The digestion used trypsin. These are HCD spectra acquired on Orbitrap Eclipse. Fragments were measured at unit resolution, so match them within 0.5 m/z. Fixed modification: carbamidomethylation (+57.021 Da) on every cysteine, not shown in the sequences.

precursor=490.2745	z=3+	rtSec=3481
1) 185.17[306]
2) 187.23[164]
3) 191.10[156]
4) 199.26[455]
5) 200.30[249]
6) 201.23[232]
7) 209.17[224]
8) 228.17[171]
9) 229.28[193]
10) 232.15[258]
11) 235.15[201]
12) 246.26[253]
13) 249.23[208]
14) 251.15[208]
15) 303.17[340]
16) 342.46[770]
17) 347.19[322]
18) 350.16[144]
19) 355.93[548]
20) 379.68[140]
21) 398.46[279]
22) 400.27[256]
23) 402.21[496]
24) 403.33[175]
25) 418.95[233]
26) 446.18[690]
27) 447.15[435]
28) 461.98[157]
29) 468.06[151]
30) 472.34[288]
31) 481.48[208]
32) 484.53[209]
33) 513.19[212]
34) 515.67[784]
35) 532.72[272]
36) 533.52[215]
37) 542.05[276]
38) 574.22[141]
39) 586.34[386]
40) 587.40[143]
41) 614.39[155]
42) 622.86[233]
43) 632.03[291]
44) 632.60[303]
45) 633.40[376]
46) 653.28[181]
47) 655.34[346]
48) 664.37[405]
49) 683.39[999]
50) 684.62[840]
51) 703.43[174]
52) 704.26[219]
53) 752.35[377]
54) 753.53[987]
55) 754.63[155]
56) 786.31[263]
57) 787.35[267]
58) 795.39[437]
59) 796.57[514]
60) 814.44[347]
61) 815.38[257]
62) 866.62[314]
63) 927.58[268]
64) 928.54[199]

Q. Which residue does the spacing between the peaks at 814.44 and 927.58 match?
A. That is a gap of 113.14, so it matches leucine or isoleucine (L/I) (residue mass 113.08).

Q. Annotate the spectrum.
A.
303.17 y2 +QR
402.21 y3 +V
586.34 y5 +AL
683.39 y6 +P
342.46 y6 2+
814.44 y7 +M
927.58 y8 +L
532.72 y9 2+ +H
664.37 y11 2+ +YV
655.34 b6
786.31 b7 +M
484.53 prec-H2O 3+
403.33 y3 isotope
587.40 y5 isotope
928.54 y8 isotope

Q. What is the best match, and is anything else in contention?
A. AAYVHLMPALVQR - confident, 99%

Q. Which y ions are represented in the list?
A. y2, y3, y5, y6, y7, y8, y9 and y11.